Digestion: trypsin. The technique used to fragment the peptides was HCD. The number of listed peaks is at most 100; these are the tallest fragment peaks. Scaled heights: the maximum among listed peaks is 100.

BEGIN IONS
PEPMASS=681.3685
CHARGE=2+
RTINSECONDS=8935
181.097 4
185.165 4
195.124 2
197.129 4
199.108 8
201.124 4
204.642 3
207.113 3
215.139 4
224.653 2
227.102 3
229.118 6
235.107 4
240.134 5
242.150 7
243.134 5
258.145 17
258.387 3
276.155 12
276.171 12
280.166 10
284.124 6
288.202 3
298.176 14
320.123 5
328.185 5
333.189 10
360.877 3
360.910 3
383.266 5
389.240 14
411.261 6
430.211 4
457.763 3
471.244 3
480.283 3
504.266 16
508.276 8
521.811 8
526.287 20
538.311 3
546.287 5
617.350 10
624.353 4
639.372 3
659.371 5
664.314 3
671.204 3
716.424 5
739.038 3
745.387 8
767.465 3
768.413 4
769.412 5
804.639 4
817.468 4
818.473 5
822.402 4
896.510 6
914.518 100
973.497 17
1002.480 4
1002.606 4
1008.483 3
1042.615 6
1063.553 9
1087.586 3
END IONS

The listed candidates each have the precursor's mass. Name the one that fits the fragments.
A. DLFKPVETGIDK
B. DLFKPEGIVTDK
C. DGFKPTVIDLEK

Answer: C
Matched b and y ions per candidate: 1 for A, 1 for B and 13 for C.

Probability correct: 99%
Peak assignments: 276.155 y2, 389.240 y3, 504.266 y4, 617.350 y5, 716.424 y6, 817.468 y7, 914.518 y8, 457.763 y8^2+, 1042.615 y9, 521.811 y9^2+, 320.123 b3, 745.387 b7, 973.497 b9, 258.145 y2-H2O, 896.510 y8-H2O, 430.211 b4-H2O, 181.097 internal PT-H2O, 199.108 internal PT, 201.124 internal TV, 215.139 internal LE-CO, 229.118 internal ID, 243.134 internal LE, 276.171 internal FK, 280.166 internal PTV-H2O, 298.176 internal PTV, 328.185 internal VID, 411.261 internal PTVI, 471.244 internal IDLE, 526.287 internal PTVID, 639.372 internal PTVIDL